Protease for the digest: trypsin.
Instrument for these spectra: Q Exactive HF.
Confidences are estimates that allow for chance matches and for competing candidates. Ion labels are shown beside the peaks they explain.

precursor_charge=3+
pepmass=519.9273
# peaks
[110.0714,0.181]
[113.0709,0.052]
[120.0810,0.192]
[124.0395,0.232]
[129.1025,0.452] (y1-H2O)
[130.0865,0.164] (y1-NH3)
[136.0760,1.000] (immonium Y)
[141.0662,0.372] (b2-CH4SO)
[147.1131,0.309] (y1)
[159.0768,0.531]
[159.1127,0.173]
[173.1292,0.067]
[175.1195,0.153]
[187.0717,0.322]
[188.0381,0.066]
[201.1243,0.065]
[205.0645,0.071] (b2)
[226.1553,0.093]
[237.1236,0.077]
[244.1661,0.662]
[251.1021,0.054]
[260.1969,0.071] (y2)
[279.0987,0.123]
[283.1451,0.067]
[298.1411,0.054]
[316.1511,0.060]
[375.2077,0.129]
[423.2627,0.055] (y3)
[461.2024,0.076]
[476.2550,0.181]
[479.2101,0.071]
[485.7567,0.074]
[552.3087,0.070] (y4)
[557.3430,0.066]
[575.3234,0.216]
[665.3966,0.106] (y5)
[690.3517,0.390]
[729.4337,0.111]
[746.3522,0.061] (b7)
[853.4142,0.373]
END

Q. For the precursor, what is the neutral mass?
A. The m/z less the proton mass (1.00728), all multiplied by 3, is 1556.760 Da.

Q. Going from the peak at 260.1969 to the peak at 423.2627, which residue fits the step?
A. The distance between the peaks is 163.0658, which fits the residue mass of tyrosine (Y), 163.0633.

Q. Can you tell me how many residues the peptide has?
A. 13 amino acid residues.

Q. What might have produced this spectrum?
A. GM(ox)LKDNAM(ox)LEYLK [99%]